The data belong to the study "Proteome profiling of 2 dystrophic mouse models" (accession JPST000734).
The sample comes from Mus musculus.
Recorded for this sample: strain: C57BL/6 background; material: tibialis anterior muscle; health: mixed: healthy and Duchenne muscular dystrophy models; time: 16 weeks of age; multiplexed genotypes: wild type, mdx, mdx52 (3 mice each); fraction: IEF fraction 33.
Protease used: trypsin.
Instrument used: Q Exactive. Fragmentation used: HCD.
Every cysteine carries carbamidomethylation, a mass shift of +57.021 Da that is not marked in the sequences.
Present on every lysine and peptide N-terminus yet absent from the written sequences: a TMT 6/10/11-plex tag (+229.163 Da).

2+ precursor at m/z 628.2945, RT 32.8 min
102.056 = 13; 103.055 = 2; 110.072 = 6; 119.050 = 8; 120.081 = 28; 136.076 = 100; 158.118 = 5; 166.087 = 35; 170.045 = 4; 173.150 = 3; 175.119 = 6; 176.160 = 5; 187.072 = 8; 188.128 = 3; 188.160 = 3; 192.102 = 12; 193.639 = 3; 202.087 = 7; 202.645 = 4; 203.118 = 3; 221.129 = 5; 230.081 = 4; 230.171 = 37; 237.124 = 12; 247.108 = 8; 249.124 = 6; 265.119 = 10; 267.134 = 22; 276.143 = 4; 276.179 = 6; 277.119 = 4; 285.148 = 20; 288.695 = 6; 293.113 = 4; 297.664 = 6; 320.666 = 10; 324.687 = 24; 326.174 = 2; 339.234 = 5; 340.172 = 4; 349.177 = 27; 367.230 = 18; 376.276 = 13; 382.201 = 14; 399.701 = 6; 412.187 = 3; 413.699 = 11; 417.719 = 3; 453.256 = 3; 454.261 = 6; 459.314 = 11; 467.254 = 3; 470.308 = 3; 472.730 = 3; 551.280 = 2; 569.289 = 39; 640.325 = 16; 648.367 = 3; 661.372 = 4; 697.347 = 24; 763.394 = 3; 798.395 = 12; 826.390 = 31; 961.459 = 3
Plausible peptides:
1) HSDAGEYTF - 0.99
Formula: C53[13C]4H79N12[15N]O19 | Calculated mass: 1254.5720 Da | Share of listed intensity explained: 69% | Cleavages seen: 8 of 8 | From protein: Titin (Ttn, A2ASS6) | Organism: Mus musculus | Specificity: one end was not made by the enzyme
Annotated peaks:
102.056 = 13 imm E; 103.055 = 2 n/a; 110.072 = 6 imm H; 119.050 = 8 n/a; 120.081 = 28 imm F; 136.076 = 100 imm Y; 158.118 = 5 n/a; 166.087 = 35 y1; 170.045 = 4 n/a; 173.150 = 3 n/a; 175.119 = 6 n/a; 176.160 = 5 n/a; 187.072 = 8 internal DA; 188.128 = 3 n/a; 188.160 = 3 n/a; 192.102 = 12 n/a; 193.639 = 3 n/a; 202.087 = 7 n/a; 202.645 = 4 n/a; 203.118 = 3 n/a; 221.129 = 5 n/a; 230.081 = 4 n/a; 230.171 = 37 tag ion; 237.124 = 12 internal YT-CO; 247.108 = 8 internal YT-H2O; 249.124 = 6 y2-H2O; 265.119 = 10 internal YT; 267.134 = 22 y2; 276.143 = 4 n/a; 276.179 = 6 n/a; 277.119 = 4 n/a; 285.148 = 20 n/a; 288.695 = 6 n/a; 293.113 = 4 internal EY; 297.664 = 6 n/a; 320.666 = 10 b4^2+; 324.687 = 24 n/a; 326.174 = 2 n/a; 339.234 = 5 a1; 340.172 = 4 b5-H2O^2+; 349.177 = 27 b5^2+; 367.230 = 18 b1; 376.276 = 13 n/a; 382.201 = 14 n/a; 399.701 = 6 n/a; 412.187 = 3 y3-H2O; 413.699 = 11 b6^2+; 417.719 = 3 n/a; 453.256 = 3 n/a; 454.261 = 6 b2; 459.314 = 11 n/a; 467.254 = 3 n/a; 470.308 = 3 n/a; 472.730 = 3 n/a; 551.280 = 2 b3-H2O; 569.289 = 39 b3; 640.325 = 16 b4; 648.367 = 3 n/a; 661.372 = 4 n/a; 697.347 = 24 b5; 763.394 = 3 n/a; 798.395 = 12 a6; 826.390 = 31 b6; 961.459 = 3 n/a